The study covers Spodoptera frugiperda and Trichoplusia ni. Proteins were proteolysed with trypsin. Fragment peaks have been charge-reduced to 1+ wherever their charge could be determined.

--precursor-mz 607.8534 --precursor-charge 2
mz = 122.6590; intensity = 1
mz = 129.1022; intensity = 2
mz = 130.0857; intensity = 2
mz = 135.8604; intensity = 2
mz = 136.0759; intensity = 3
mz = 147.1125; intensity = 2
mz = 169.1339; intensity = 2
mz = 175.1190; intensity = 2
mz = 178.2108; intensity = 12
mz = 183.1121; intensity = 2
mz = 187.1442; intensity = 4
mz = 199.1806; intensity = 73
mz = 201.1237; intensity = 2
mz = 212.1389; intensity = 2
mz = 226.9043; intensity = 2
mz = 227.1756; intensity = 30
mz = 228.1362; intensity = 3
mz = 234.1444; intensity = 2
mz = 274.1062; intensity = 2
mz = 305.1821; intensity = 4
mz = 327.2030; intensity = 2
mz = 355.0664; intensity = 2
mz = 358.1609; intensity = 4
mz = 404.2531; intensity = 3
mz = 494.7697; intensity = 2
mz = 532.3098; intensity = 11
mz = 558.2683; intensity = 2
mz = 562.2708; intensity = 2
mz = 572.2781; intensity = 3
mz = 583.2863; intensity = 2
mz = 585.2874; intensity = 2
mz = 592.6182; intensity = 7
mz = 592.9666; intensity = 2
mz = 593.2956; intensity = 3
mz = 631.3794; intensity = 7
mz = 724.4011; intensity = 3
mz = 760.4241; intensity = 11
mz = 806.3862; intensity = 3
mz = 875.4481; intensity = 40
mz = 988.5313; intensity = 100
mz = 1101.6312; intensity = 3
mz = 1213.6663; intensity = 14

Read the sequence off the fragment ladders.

The precursor appears at m/z 607.8534 with charge 2+; its neutral mass is 1213.692 Da.

The y-ion series, read from the C-terminus, with a start of 19.018 (water plus a proton):
y1 147.1125: +128.0947 = K
y2 234.1444: +87.0319 = S
y3 305.1821: +71.0377 = A
y4 404.2531: +99.0710 = V
y5 532.3098: +128.0567 = Q
y6 631.3794: +99.0696 = V
y7 760.4241: +129.0447 = E
y8 875.4481: +115.0240 = D
y9 988.5313: +113.0832 = L/I
From the last y ion to the intact peptide (MH+): 226.17 = possibly L/I + L/I

Sequence with mass gaps: {226.17}LDEVQVASK. L stands for leucine or isoleucine, which have the same mass.

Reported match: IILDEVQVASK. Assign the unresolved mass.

The gap of 226.17 is II, calculated 226.168.
Total: 1213.692 Da calculated, 1213.692 Da from the precursor.

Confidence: 0.99
Peak labels: y(1)-18 = 129.1022 | y(1)-17 = 130.0857 | y(1) = 147.1125 | a(2) = 199.1806 | b(2) = 227.1756 | int VQ = 228.1362 | y(2) = 234.1444 | y(3) = 305.1821 | int VQV = 327.2030 | int LDE = 358.1609 | y(4) = 404.2531 | y(9)^2 = 494.7697 | y(5) = 532.3098 | y(6) = 631.3794 | y(7) = 760.4241 | y(8) = 875.4481 | y(9) = 988.5313